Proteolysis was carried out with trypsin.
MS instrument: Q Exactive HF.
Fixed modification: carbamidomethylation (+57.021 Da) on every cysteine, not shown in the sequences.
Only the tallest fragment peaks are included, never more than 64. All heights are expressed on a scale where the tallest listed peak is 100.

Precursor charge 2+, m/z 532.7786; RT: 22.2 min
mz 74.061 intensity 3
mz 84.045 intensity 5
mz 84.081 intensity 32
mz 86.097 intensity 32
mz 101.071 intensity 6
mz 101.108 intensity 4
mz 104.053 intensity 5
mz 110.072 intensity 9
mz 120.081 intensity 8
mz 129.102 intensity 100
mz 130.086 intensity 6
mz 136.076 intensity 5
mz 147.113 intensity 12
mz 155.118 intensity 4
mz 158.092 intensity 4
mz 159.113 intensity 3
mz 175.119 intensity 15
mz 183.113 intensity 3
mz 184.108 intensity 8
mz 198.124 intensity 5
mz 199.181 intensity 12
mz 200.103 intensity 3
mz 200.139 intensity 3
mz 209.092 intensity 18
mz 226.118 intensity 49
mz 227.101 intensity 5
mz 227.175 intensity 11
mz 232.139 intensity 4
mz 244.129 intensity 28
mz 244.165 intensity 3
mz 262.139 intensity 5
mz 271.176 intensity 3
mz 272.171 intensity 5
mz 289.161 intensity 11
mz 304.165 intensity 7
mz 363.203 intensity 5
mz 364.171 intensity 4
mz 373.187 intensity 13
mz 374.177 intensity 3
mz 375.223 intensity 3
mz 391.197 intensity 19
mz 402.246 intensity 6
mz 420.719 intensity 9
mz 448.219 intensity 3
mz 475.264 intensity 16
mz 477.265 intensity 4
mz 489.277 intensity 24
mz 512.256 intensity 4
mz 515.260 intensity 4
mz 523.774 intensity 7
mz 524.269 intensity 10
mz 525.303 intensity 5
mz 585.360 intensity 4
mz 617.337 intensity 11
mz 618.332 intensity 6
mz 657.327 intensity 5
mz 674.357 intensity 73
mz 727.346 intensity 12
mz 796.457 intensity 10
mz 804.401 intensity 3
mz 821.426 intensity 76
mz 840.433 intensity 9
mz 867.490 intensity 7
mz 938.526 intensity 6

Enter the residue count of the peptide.
Number of residues: 10.

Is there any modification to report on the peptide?
No, there is none to report.

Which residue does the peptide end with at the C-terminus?
R, arginine.

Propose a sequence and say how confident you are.
DKFGQSIGGR [99%]

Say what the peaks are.
84.045 → Q-NH3 immonium
84.081 → K-NH3 immonium
86.097 → L/I immonium
101.071 → Q immonium
101.108 → K immonium
120.081 → F immonium
158.092 → y1-NH3
175.119 → y1
226.118 → b2-H2O
227.101 → b2-NH3
232.139 → y2
244.129 → b2
289.161 → y3
363.203 → a3
373.187 → b3-H2O
391.197 → b3
402.246 → y4
448.219 → b4
475.264 → y9++
489.277 → y5
523.774 → parent-H2O++
524.269 → parent-NH3++
617.337 → y6
657.327 → y7-NH3
674.357 → y7
804.401 → y8-NH3
821.426 → y8

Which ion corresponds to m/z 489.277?
At m/z 489.277 the ion is y5, which denotes the last 5 residues (SIGGR), charge 1+.